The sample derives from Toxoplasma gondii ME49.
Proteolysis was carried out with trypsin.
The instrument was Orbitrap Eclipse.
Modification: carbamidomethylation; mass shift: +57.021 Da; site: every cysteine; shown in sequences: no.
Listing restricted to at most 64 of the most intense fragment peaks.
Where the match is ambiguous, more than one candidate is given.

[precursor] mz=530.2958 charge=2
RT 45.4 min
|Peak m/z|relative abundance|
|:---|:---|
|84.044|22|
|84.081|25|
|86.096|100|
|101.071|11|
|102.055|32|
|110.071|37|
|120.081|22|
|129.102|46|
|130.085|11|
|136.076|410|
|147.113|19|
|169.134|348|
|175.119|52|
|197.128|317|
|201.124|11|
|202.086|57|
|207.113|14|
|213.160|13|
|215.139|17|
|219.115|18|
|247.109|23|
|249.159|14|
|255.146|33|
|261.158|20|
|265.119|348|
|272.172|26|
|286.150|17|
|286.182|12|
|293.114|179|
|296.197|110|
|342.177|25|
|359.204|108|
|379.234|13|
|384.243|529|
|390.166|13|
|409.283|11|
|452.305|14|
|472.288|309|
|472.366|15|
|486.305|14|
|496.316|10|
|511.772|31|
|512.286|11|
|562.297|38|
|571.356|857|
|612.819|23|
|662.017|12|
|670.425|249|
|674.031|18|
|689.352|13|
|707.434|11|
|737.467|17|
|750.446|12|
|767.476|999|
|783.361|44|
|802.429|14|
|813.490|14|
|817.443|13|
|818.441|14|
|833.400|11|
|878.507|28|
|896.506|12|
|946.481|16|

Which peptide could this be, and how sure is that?
YEPVVISPR - 99%

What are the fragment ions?
y1	175.119
y2	272.172
y3	359.204
y4	472.288
y5	571.356
y5++	286.182
y6	670.425
y7	767.476
y7++	384.243
b2	293.114
b3	390.166
y2-NH3	255.146
y3-NH3	342.177
y7-NH3	750.446
y8-H2O	878.507
a2	265.119
int(PV-CO)	169.134
int(PV)	197.128
int(IS)	201.124
int(VI)	213.160
int(PVV)	296.197
int(PVVI)	409.283
int(PVVIS)	496.316
imm E-H2O	84.044
imm L/I	86.096
imm E	102.055
imm Y	136.076

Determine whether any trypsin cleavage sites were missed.
No.